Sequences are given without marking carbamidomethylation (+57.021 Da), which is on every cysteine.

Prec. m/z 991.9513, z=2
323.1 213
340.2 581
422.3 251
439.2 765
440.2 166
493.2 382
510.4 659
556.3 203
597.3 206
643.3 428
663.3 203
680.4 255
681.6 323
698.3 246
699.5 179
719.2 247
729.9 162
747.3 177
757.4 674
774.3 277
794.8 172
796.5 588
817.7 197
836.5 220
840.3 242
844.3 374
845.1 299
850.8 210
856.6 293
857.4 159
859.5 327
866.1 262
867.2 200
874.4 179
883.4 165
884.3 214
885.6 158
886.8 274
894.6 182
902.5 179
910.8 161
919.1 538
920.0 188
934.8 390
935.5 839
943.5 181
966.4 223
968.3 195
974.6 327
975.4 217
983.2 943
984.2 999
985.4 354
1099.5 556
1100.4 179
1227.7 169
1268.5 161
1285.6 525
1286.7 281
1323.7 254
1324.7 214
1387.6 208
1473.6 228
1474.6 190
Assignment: NPQVASTWNEVNSHSNAQ, firm
Mods: none
Precursor mass error: +0.1 ppm
Intensity explained: 48%
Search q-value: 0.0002
Specificity: one end was not made by the enzyme
Assignments: {"prec-H2O++": 983.2, "b4": 439.2, "y7": 757.4, "b5": 510.4, "b3": 340.2, "y10": 1099.5, "b17++": 919.1, "y11": 1285.6, "y6": 643.3, "y9++ or b5-NH3": 493.2, "y9": 985.4, "y8 or a8": 856.6, "y11 13C": 1286.7, "b7-H2O": 680.4, "b12-NH3": 1323.7, "b4-NH3": 422.3, "b7": 698.3, "y13": 1473.6, "b12-NH3 13C": 1324.7, "b3-NH3": 323.1, "b6": 597.3, "y5": 556.3, "y13 13C": 1474.6, "y10 13C": 1100.4, "b4 13C": 440.2}

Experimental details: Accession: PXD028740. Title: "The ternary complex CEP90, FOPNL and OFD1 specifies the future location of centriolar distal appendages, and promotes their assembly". The sample material stems from Homo sapiens. Experimental condition: strain: HEK293 Flp-In T-REx; material: centrosome-nucleus complexes; extract: streptavidin pull-down (BioID). The proteins had been digested by trypsin. Acquisition details: instrument Orbitrap Fusion, fragmentation CID. The fragment scans are low resolution (about ±0.5 m/z).